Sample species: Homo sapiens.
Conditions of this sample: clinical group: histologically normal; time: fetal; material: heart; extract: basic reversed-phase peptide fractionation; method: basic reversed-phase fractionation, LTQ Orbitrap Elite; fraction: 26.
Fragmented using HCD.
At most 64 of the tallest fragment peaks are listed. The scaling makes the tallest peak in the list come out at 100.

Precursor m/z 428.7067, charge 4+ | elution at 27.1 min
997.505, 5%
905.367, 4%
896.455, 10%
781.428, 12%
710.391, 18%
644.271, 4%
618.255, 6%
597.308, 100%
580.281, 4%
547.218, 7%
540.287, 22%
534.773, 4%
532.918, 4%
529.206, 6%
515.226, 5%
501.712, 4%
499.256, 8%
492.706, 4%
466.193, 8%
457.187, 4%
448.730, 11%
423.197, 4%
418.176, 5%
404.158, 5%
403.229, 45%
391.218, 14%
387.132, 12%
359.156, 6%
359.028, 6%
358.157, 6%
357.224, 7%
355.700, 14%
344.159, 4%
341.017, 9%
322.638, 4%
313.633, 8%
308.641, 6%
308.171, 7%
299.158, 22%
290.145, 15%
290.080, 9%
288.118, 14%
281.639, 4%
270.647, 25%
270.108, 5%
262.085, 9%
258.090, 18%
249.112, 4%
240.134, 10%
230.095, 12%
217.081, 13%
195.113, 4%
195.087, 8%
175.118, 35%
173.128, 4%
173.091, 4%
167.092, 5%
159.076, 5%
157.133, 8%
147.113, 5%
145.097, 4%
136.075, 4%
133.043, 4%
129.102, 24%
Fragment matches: {"y1": 175.118, "y2": 290.145, "y3": 403.229, "y4": 540.287, "y4 2+": 270.647, "y5": 597.308, "y5 2+": 299.158, "y6": 710.391, "y6 2+": 355.700, "y7": 781.428, "y7 2+": 391.218, "y8": 896.455, "y8 2+": 448.730, "y9": 997.505, "y9 2+": 499.256, "y10 2+": 534.773, "b2": 258.090, "b3": 387.132, "b4": 515.226, "b5": 644.271, "b5 2+": 322.638, "b6 2+": 358.157, "b8 2+": 466.193, "b9 2+": 501.712, "y5-NH3": 580.281, "b4-H2O 2+": 249.112, "b5-H2O 2+": 313.633, "b8-H2O 2+": 457.187, "b9-H2O 2+": 492.706, "a2": 230.095, "internal AT-CO": 145.097, "internal GH-CO": 167.092, "internal AT": 173.091, "internal GH": 195.087, "internal TD": 217.081, "internal C[Carbamidomethyl]E-CO": 262.085, "internal ATD-H2O": 270.108, "internal ATD": 288.118, "internal C[Carbamidomethyl]E": 290.080, "internal IGH": 308.171, "internal ATDA": 359.156, "internal C[Carbamidomethyl]EK": 418.176, "internal GHLD": 423.197, "internal C[Carbamidomethyl]EKE": 547.218, "immonium C(cam)": 133.043}
Best hit: PC[Carbamidomethyl]EKEATDAIGHLDR - 99%
Modified residues: carbamidomethylation on C2 | Calculated monoisotopic mass: 1710.7995 Da | Error: -1.1 ppm | Cleavages seen: 13 of 14 | Protein: Interleukin enhancer-binding factor 3 (ILF3, Q12906) | Protein positions: 294-308 | Neutral mass: 1710.798 Da